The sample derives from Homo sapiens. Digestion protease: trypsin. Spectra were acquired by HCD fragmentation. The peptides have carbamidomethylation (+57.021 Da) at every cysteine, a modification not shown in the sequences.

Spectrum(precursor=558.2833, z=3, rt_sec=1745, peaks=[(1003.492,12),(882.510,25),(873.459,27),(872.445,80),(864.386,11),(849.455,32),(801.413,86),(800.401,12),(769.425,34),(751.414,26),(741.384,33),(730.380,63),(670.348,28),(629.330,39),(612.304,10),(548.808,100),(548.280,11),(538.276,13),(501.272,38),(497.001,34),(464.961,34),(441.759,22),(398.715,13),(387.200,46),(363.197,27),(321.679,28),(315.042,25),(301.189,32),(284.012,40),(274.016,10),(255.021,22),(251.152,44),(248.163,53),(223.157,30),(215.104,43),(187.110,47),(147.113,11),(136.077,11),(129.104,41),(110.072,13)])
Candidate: PSKEEVMAATQAEGPK - 99%
PTMs: none
Precursor mass error: +8.5 ppm
Share of listed intensity explained: 34%
Bonds covered: 8 of 15
Source protein: Peptidylprolyl isomerase domain and WD repeat-containing protein 1 (PPWD1, Q96BP3)
Peak annotations: 147.113 y1+, 301.189 y3+, 501.272 y5+, 629.330 y6+, 730.380 y7+, 801.413 y8+, 872.445 y9+, 1003.492 y10+, 670.348 b6+, 129.104 y1-H2O+, 612.304 y6-NH3+